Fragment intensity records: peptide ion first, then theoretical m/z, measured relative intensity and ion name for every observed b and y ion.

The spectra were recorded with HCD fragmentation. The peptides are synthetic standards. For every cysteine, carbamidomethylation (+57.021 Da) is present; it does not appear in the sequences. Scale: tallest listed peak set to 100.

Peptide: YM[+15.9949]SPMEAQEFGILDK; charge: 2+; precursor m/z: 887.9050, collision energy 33
147.1128	51	y(1)
262.1397	48	y(2)
311.1060	100	b(2)
375.2238	73	y(3)
398.1380	40	b(3)
488.3079	13	y(4)
545.3293	49	y(5)
689.3396	17	y(12)++
692.3978	51	y(6)
821.4404	28	y(7)
949.4989	22	y(8)
1020.5360	43	y(9)
1149.5786	44	y(10)
1280.6191	30	y(11)
1377.6719	50	y(12)
1464.7039	39	y(13)

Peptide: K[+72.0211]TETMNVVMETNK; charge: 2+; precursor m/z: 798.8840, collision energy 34
147.1128	74	y(1)
261.1557	29	y(2)
302.1711	62	b(2)
362.2034	57	y(3)
431.2137	33	b(3)
491.2460	31	y(4)
532.2613	15	b(4)
622.2865	100	y(5)
721.3549	70	y(6)
820.4233	41	y(7)
934.4662	62	y(8)
1065.5067	38	y(9)
1166.5544	45	y(10)
1295.5970	69	y(11)
1396.6447	34	y(12)

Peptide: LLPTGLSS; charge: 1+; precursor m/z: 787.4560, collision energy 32
193.0819	6	y(2)
227.1754	5	b(2)
363.1874	4	y(4)
464.2351	3	y(5)
482.2973	17	b(5)
561.2878	100	y(6)
595.3813	7	b(6)
682.4134	1	b(7)

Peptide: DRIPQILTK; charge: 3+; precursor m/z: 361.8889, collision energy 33
147.1128	46	y(1)
241.6397	2	b(4)++
248.1605	62	y(2)
272.1353	97	b(2)
361.2445	35	y(3)
362.2110	2	b(6)++
385.2194	100	b(3)
474.3286	12	y(4)
482.2722	4	b(4)
610.3307	30	b(5)

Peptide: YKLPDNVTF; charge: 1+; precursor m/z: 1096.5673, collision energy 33
267.1339	9	y(2)
292.1656	28	b(2)
405.2496	41	b(3)
617.3293	13	b(5)
692.3250	100	y(6)
731.3723	8	b(6)
805.4091	42	y(7)
830.4407	40	b(7)
931.4883	11	b(8)
933.5040	5	y(8)